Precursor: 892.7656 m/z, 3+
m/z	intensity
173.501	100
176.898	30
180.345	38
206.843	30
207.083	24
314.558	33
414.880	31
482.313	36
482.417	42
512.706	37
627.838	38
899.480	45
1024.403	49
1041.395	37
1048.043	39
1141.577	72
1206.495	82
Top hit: RMPC(+58.01)AEDYLSVVLNQLC(+58.01)VLHEK (prob. 0.60); another sequence or form (prob. 0.40)
Peak annotations: 899.480 y7 | 1141.577 y9 +NQ | 627.838 y10 2+ +L | 1024.403 b8 | 512.706 b8 2+

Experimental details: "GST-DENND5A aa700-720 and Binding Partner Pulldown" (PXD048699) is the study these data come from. Species sampled: Rattus norvegicus. Protein cleavage by trypsin. For these measurements the instrument was Orbitrap Fusion.